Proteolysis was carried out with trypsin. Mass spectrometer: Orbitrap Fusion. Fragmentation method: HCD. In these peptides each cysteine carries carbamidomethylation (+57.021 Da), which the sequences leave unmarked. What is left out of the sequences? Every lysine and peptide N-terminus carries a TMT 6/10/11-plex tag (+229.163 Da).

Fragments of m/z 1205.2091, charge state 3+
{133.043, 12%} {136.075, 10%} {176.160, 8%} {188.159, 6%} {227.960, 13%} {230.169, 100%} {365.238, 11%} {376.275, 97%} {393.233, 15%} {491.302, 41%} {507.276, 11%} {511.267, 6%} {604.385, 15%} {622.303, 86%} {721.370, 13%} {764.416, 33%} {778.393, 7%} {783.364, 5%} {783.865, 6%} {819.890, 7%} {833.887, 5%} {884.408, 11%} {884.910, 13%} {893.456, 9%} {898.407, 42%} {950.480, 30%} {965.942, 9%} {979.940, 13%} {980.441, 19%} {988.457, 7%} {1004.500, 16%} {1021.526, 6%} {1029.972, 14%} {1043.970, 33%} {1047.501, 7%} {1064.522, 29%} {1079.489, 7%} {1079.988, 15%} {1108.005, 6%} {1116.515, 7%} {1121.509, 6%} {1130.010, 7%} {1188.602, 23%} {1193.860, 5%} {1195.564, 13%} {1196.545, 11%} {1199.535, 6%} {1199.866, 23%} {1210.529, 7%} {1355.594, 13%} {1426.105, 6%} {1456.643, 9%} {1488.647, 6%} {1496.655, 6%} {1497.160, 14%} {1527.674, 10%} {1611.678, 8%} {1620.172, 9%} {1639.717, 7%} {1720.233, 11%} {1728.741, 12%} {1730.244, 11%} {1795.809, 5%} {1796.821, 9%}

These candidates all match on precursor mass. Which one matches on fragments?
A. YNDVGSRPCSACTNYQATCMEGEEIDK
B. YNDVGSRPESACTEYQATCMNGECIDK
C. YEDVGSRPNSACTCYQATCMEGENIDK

YNDVGSRPESACTEYQATCMNGECIDK, option B. b and y ions with a match: 11 for A, 27 for B and 6 for C.

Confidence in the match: confident
Peak labels: {"imm. C(cam)": 133.043, "imm. Y": 136.075, "cleaved tag": 230.169, "a1+": 365.238, "y1+": 376.275, "b1+": 393.233, "y2+": 491.302, "b2+": 507.276, "b7++": 511.267, "y3+": 604.385, "b3+": 622.303, "b4+": 721.370, "y4+": 764.416, "b5+": 778.393, "b12++": 783.364, "b12++ isotope": 783.865, "b13++": 833.887, "y5+": 893.456, "b14++": 898.407, "y6+": 950.480, "b15++": 979.940, "b15++ isotope": 980.441, "b7-NH3+": 1004.500, "b7+": 1021.526, "b16++": 1043.970, "y7-NH3+": 1047.501, "y7+": 1064.522, "b17++": 1079.489, "b17++ isotope": 1079.988, "b18++": 1130.010, "y8+": 1195.564, "p-NH3+++": 1199.535, "p-NH3+++ isotope": 1199.866, "y9+": 1355.594, "y10+": 1456.643, "y24++": 1496.655, "y24++ isotope": 1497.160, "y11+": 1527.674, "b14+": 1795.809, "b14+ isotope": 1796.821}